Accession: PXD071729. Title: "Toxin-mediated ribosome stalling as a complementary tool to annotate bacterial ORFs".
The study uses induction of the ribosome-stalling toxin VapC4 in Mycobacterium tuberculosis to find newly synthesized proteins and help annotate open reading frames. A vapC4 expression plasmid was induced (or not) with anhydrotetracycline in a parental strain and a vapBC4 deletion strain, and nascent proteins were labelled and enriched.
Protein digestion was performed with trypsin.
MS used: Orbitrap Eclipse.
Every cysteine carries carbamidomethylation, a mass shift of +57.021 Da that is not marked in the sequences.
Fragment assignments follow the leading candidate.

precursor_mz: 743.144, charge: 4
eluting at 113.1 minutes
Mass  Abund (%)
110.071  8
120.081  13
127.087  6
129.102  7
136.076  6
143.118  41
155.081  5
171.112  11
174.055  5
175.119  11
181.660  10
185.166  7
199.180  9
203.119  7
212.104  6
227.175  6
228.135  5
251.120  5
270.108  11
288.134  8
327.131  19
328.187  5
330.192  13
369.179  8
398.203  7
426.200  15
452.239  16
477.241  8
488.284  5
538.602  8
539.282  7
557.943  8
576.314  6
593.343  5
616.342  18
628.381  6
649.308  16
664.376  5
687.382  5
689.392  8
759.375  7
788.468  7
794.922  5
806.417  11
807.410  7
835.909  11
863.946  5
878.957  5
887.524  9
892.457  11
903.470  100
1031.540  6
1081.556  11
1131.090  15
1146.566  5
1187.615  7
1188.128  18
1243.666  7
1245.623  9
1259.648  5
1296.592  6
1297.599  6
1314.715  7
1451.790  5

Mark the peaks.
* 175.12 = y1+
* 488.28 = y4+
* 616.34 = y5+
* 806.42 = y6+
* 903.47 = y7+
* 452.24 = y7++
* 1243.67 = y10+
* 1314.72 = y11+
* 1451.79 = y12+
* 794.92 = y13++
* 1081.56 = y18++
* 1131.09 = y19++
* 171.11 = b2+
* 228.14 = b3+
* 863.95 = b17++
* 143.12 = a2+
* 127.09 = int(GP-CO)
* 155.08 = int(GP)
* 199.18 = int(LI-CO)
* 212.10 = int(GPG)
* 227.18 = int(LI)
* 270.11 = int(PGD)
* 288.13 = int(PW(+3.99))
* 327.13 = int(GPGD)
* 328.19 = int(DVI)
* 369.18 = int(PGDV)
* 110.07 = Imm-H

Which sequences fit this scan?
AVGPGDVIVTTELEHHANLIPW(+3.99)QELAR
Certainty: high, 90%

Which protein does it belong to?
Probable cysteine desulfurase (csd, P9WQ69), residues 118 to 144.

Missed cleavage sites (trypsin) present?
Missed sites: 0.